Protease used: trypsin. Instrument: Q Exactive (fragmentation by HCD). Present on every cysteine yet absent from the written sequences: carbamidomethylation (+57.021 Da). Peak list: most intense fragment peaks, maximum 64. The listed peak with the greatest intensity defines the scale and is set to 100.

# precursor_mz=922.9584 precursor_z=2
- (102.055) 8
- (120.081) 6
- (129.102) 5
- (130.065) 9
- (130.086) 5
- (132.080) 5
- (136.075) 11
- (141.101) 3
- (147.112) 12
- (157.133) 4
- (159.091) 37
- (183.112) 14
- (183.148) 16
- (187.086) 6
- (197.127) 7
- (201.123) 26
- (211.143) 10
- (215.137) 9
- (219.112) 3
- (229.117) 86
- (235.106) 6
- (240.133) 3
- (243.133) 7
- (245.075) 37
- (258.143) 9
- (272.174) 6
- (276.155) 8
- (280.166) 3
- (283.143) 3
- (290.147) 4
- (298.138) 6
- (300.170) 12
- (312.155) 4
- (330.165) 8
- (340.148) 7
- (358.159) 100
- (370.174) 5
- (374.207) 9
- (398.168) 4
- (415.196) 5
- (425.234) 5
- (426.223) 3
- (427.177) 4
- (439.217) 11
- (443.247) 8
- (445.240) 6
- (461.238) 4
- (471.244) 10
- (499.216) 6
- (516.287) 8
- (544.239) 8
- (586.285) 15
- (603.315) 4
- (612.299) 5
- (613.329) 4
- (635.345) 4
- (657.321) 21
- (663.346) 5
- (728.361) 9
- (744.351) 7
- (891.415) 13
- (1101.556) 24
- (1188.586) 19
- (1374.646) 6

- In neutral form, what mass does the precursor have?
  Neutral mass: 1843.902 Da; formula: (m/z − 1.00728) × 2.

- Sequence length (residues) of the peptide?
  The peptide has 15 residues.

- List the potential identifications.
  LDELWSPIYAAFYEK 99%

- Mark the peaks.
  102.06	imm. E
120.08	imm. F
129.10	y(1)-18
130.09	y(1)-17
136.08	imm. Y
147.11	y(1)
159.09	imm. W
183.15	internal PI-28
201.12	a(2)
211.14	internal PI
215.14	internal EL-28
219.11	internal AF
229.12	b(2)
235.11	internal YA
243.13	internal EL
245.08	internal DE
258.14	y(2)-18
272.17	internal LW-28
276.16	y(2)
290.15	internal AAF
300.17	internal LW
330.17	a(3)
340.15	b(3)-18
358.16	b(3)
374.21	internal PIY
439.22	y(3)
443.25	a(4)
445.24	internal PIYA
461.24	internal SPIY
471.24	b(4)
544.24	internal DELW
586.29	y(4)
657.32	b(5)
663.35	internal PIYAAF
728.36	y(6)
744.35	b(6)
891.42	y(7)
1101.56	y(9)
1188.59	b(10)

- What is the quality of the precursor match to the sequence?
  Error in ppm: -0.5 (calculated m/z 922.9589).